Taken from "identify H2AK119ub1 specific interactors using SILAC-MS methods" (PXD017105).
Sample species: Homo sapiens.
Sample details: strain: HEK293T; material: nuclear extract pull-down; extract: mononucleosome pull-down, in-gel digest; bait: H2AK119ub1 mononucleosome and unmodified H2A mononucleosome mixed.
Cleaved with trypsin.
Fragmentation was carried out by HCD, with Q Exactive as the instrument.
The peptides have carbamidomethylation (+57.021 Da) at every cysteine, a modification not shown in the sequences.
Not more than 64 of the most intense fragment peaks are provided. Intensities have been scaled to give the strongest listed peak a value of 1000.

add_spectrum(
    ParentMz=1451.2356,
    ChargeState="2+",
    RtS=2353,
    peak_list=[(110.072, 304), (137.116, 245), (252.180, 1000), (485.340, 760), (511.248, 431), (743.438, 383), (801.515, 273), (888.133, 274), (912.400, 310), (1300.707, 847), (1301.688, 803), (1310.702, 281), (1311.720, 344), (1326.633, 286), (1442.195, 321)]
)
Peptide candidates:
  TR(+10)QDGSQEAPEAPLSSELEPFHPK(+8)PK(+8)	60%
  something else	40%
Precursor neutral mass: 2900.457 Da
Fragment annotation:
imm. H	110.072
y1-H2O	137.116
y2	252.180
y4	485.340
b4	511.248
b8	912.400